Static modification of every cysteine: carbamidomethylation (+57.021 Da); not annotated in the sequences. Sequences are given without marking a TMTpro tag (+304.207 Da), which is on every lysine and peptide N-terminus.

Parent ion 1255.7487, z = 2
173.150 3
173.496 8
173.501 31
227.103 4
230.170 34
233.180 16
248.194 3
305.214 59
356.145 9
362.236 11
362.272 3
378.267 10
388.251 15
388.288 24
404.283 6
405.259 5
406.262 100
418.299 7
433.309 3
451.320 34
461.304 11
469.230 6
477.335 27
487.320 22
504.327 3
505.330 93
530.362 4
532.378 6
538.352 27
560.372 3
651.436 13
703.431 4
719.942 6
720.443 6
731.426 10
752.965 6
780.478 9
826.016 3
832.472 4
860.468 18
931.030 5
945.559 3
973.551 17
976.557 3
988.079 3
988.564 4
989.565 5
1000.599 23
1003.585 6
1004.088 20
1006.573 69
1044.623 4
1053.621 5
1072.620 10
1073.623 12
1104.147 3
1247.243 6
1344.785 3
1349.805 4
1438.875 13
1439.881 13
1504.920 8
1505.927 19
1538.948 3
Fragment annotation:
m/z 451.32: y1
m/z 538.35: y2
m/z 651.44: y3
m/z 780.48: y4
m/z 1006.57: y6
m/z 1438.88: y7
m/z 719.94: y7²⁺
m/z 826.02: y9²⁺
m/z 1003.59: y12²⁺
m/z 406.26: b1
m/z 505.33: b2
m/z 731.43: b4
m/z 860.47: b5
m/z 973.55: b6
m/z 1072.62: b7
m/z 1504.92: b8
m/z 752.97: b8²⁺
m/z 433.31: y1-H2O
m/z 988.56: y6-H2O
m/z 487.32: b2-H2O
m/z 378.27: a1
m/z 477.34: a2
m/z 703.43: a4
m/z 832.47: a5
m/z 945.56: a6
m/z 1044.62: a7
m/z 1247.24: prec-NH3²⁺
m/z 227.10: int(PE)
m/z 356.15: int(PEE)
m/z 469.23: int(PEEL)
m/z 530.36: int(KP)
m/z 532.38: int(VK)
m/z 1000.60: int(PEELVK)
m/z 305.21: cleaved tag
m/z 720.44: y7²⁺ M+1
m/z 1073.62: b7 M+1
m/z 1439.88: y7 M+1
Peptide: TVPEELVKPEELSK
P(correct): 99%
Elemental formula: C95[13C]21H195N19[15N]6O34
Calculated monoisotopic mass: 2509.4825 Da
Error: +0.1 ppm
Backbone bonds with an ion: 11 of 13
From protein: Pre-mRNA-processing factor 19 (Prpf19, Q9JMJ4)
Location: 193-206
Protein's organism: Rattus norvegicus

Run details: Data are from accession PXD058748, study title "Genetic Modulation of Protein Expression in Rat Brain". Sample origin: Rattus norvegicus. Digestion of the proteins employed trypsin. Mass spectrometer: Orbitrap Fusion. Fragmentation method: HCD.